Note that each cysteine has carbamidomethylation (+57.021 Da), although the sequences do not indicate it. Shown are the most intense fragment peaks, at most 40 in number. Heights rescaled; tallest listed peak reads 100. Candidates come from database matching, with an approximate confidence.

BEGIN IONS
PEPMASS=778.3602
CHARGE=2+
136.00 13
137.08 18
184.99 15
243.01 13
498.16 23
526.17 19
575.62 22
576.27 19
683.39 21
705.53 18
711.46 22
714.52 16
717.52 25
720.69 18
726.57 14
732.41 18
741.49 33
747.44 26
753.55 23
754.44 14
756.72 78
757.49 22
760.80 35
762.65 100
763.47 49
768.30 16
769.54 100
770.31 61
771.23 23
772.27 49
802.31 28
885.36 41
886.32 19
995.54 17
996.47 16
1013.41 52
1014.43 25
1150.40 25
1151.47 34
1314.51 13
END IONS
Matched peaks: 769.54 is p-H2O^2 | 770.31 is y7 | 1013.41 is y9 | 885.36 is y8 | 1014.43 is y9 13C | 1150.40 is y10 | 771.23 is y7 13C | 498.16 is y9-H2O^2 | 575.62 is y10^2 | 683.39 is y6 | 886.32 is y8 13C | 526.17 is b4-NH3 | 714.52 is y12^2 | 768.30 is b6-H2O | 184.99 is y1 | 136.00 is imm. Y | 243.01 is b2
Sequences that fit:
  QNYHQDSEAAINR(+10), probability 99%
Modifications: a heavy SILAC label on R13
Elemental formula: C57[13C]6H96N18[15N]4O24
Theoretical neutral mass: 1554.7051 Da
Precursor mass error: +0.5 ppm
Backbone bonds with an ion: 8 of 12
Taxon: Homo sapiens
Order not shown by the fragments: E8-N12

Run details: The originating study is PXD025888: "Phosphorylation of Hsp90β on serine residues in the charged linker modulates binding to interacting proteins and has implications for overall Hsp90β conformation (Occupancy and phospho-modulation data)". Species of origin: Homo sapiens. For these measurements the instrument was Orbitrap Fusion. Expect fragment mass errors of up to 0.5 m/z.